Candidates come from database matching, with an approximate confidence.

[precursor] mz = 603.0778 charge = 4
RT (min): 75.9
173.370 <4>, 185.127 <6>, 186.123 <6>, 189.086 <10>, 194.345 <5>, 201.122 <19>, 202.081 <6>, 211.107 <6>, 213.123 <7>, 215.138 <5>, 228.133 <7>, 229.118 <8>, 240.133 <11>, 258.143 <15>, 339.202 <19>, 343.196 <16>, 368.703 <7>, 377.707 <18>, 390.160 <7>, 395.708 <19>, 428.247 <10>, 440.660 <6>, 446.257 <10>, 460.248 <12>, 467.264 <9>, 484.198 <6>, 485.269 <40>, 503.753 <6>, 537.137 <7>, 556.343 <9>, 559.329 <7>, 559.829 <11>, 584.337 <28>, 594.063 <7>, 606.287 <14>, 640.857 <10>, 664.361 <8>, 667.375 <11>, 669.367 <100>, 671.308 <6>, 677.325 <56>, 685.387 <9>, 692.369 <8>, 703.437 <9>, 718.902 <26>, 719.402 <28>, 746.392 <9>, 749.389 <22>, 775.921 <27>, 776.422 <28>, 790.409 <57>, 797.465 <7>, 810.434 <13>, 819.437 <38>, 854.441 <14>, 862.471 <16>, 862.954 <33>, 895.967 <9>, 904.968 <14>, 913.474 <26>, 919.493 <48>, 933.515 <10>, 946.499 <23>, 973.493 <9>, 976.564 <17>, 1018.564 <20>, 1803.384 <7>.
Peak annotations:
mz,ion
933.515,y8
467.264,y8^2
559.329,y10^2
640.857,y11^2
669.367,y12^2
718.902,y13^2
775.921,y14^2
819.437,y15^2
862.954,y16^2
913.474,y17^2
258.143,b2
428.247,b4
485.269,b5
584.337,b6
685.387,b7
973.493,b10
810.434,y15-H2O^2
854.441,y16-NH3^2
904.968,y17-NH3^2
240.133,b2-H2O
339.202,b3-H2O
667.375,b7-H2O
556.343,a6
185.127,internal-LA
189.086,internal-TS
201.122,internal-VT
202.081,internal-SN
228.133,internal-QV
390.160,internal-TSSN
719.402,y13^2+i
776.422,y14^2+i
Putative IDs:
  [+57.0215]-ISVAGVTSSNVGYLAHAIHQVTK, favoured, 65%
  something unlisted, outside chance, 35%
Neutral mass: 2408.282 Da

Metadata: The sample was obtained from Homo sapiens. Digestion protease: trypsin. Mass spectrometer Orbitrap Fusion Lumos, fragmentation HCD.